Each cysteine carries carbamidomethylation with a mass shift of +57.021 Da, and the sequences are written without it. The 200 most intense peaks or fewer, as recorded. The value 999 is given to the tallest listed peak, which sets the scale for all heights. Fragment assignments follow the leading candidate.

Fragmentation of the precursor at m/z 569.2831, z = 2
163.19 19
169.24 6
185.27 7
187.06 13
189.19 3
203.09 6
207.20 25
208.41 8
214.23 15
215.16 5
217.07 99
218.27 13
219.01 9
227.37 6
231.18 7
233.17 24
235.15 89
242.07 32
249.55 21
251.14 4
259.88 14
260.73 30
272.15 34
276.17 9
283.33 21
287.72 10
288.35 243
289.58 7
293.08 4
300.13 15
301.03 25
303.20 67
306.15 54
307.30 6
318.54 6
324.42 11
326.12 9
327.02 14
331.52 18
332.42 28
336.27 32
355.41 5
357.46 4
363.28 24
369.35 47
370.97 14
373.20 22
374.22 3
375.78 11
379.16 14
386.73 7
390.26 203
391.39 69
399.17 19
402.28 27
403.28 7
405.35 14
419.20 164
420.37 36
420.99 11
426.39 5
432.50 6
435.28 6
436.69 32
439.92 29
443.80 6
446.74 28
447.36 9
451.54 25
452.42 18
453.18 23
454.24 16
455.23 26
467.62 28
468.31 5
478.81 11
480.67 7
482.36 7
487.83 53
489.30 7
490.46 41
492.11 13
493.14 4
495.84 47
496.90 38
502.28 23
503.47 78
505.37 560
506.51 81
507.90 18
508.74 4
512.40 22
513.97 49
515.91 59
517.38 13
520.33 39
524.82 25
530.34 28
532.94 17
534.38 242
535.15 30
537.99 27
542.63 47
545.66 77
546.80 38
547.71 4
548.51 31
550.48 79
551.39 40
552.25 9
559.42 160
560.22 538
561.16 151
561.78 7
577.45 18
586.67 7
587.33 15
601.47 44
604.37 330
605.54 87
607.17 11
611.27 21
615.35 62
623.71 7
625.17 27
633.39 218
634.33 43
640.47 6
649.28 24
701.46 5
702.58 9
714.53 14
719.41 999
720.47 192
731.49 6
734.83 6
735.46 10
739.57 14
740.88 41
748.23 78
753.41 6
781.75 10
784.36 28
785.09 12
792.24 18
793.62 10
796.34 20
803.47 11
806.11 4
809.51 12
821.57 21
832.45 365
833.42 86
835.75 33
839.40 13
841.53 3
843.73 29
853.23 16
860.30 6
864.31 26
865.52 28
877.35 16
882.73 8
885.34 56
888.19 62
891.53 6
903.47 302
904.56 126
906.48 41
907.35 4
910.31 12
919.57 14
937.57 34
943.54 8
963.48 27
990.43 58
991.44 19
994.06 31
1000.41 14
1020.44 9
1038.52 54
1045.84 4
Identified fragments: 207.20 a2+, 217.07 b2-H2O+, 235.15 b2+, 303.20 y3+, 306.15 b3+, 373.20 y4-NH3+, 374.22 y4-NH3+ M+1, 390.26 y4+, 419.20 b4+, 420.37 b4+ M+1, 505.37 y5+, 506.51 y5+ M+1, 534.38 b5+, 560.22 precursor-H2O++, 604.37 y6+, 605.54 y6+ M+1, 615.35 b6-H2O+, 633.39 b6+, 634.33 b6+ M+1, 719.41 y7+, 720.47 y7+ M+1, 832.45 y8+, 833.42 y8+ M+1, 903.47 y9+, 904.56 y9+ M+1, 906.48 b9+, 907.35 b9+ M+1, 963.48 b10+
What it could be:
#1 FSALDVDSAGR [confident, 99%]
PTMs: none
Chemical formula: C48H76N14O18
Calculated mass: 1136.5462 Da
Matched intensity: 58%
Bond coverage: 9 of 10
Neutral mass: 1136.552 Da
Residues whose order the peaks leave open: F1-S2

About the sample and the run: Material from Serendipita vermifera MAFF 305830 was analysed. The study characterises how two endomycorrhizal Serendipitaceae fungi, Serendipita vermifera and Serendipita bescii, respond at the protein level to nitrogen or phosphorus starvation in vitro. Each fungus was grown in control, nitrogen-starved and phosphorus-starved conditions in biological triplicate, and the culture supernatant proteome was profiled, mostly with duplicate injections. Recorded for this sample: method: 2D LC-MS/MS, LTQ Orbitrap. Proteins were digested with trypsin. MS2 resolution: low (0.5 m/z tolerance).